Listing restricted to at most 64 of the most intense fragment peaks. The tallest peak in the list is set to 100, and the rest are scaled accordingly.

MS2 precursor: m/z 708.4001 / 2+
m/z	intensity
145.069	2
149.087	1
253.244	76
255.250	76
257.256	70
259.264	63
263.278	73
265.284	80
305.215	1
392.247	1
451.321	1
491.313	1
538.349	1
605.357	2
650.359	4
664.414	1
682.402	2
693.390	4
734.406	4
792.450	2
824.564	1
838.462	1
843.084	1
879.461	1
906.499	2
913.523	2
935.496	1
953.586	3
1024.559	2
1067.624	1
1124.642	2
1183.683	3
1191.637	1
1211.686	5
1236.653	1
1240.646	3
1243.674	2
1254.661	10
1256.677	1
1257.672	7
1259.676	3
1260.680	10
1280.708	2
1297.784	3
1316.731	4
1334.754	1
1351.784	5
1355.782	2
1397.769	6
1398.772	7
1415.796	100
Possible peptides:
* (tmtpro)-SVNEGSSK(tmtpro) - 90%
Precursor mass error: -4.0 ppm
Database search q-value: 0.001
Measured neutral mass: 1414.786 Da
Residues whose order the peaks leave open: G5-S6
Ion assignments:
145.069	2	?
149.087	1	?
253.244	76	?
255.250	76	?
257.256	70	?
259.264	63	?
263.278	73	?
265.284	80	?
305.215	1	tag ion
392.247	1	b1+
451.321	1	y1+
491.313	1	b2+
538.349	1	y2+
605.357	2	b3+
650.359	4	?
664.414	1	?
682.402	2	y4+
693.390	4	?
734.406	4	b4+
792.450	2	?
824.564	1	?
838.462	1	?
843.084	1	?
879.461	1	?
906.499	2	?
913.523	2	?
935.496	1	?
953.586	3	?
1024.559	2	y7+
1067.624	1	?
1124.642	2	?
1183.683	3	?
1191.637	1	?
1211.686	5	?
1236.653	1	?
1240.646	3	?
1243.674	2	?
1254.661	10	?
1256.677	1	?
1257.672	7	?
1259.676	3	?
1260.680	10	?
1280.708	2	?
1297.784	3	?
1316.731	4	?
1334.754	1	?
1351.784	5	?
1355.782	2	?
1397.769	6	?
1398.772	7	?
1415.796	100	parent+

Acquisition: Source species: Cricetulus griseus. The sample: run type: fraction series; strain: CHO-K1 GS; material: cells; extract: tryptic peptides, high pH reversed-phase fraction; fraction: fraction 2. Digestion enzyme: trypsin. MS used: timsTOF Pro.